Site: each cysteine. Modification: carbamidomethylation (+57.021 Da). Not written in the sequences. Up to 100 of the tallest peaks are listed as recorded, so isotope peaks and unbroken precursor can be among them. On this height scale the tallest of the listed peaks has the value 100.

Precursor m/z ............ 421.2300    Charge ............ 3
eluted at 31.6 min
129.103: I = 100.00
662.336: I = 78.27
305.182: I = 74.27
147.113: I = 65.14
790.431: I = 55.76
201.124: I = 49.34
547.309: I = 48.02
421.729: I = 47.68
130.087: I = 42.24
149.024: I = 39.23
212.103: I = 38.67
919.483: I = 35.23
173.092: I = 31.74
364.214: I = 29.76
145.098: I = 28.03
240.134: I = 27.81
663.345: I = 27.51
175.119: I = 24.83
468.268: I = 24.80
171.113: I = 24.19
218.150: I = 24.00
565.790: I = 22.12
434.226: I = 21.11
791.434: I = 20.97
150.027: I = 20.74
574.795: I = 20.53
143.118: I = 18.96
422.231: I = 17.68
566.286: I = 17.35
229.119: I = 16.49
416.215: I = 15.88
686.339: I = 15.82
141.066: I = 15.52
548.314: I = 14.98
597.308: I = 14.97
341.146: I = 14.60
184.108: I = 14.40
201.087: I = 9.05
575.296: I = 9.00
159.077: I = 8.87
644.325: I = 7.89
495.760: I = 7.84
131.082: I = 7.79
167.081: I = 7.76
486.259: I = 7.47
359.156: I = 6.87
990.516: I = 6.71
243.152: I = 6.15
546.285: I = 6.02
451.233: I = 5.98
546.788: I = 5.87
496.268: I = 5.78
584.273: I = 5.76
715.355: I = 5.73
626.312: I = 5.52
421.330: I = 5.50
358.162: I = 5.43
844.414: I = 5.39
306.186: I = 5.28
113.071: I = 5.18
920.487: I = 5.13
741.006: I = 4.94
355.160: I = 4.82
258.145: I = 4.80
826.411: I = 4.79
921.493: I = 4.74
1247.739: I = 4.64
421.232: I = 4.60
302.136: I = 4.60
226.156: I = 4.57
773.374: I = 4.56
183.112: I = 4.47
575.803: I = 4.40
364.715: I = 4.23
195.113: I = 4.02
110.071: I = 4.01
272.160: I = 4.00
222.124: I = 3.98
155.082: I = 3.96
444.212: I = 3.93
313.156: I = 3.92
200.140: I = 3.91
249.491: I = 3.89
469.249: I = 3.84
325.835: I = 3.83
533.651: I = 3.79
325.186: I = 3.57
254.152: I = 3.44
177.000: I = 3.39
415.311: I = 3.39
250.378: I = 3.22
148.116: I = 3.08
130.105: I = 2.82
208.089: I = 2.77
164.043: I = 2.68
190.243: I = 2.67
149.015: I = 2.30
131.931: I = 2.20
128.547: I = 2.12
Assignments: y1 +K = 147.113 | y2 +A = 218.150 | y3 +S = 305.182 | y4 +E = 434.226 | y5 +L = 547.309 | y6 +D = 662.336 | y7 +K = 790.431 | y8 +E = 919.483 | y9 +A = 990.516 | y9++ = 495.760 | y10++ +T = 546.285 | y11++ +G = 574.795 | b2 +LG = 171.113 | b3 +T = 272.160 | y1-H2O = 129.103 | y1-NH3 = 130.087 | y2-H2O = 200.140 | y2-NH3 = 201.124 | y4-H2O = 416.215 | y6-H2O = 644.325 | y8-H2O++ = 451.233 | y11-H2O++ = 565.790 | b3-H2O = 254.152 | b4-H2O = 325.186 | a2 = 143.118 | int(GT-CO) = 131.082 | int(GT-H2O) = 141.066 | int(TA-CO) = 145.098 | int(TA-H2O) = 155.082 | int(GT) = 159.077 | int(TA) = 173.092 | int(AE) = 201.087 | int(DL) = 229.119 | int(EK-H2O) = 240.134 | int(EK) = 258.145 | int(TAE) = 302.136 | int(DLE) = 358.162 | int(GTAE) = 359.156 | int(AEKD) = 444.212 | int(EKDL) = 486.259 | y1-H2O iso1 = 130.105 | y1 iso1 = 148.116 | y3 iso1 = 306.186 | y10++ iso1 = 546.788 | y5 iso1 = 548.314 | y11-H2O++ iso1 = 566.286 | y11++ iso1 = 575.296 | y6 iso1 = 663.345 | y7 iso1 = 791.434 | y8 iso1 = 920.487 | y8 iso2 = 921.493
Likeliest peptide: LGTAEKDLESAK [90%]
Modifications: none
Formula: C53H92N14O21
Mass error: +9.5 ppm
Bonds covered: 11 of 11
Neutral mass: 1260.668 Da

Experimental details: The sample was taken from Homo sapiens. Fragment ions were generated by HCD.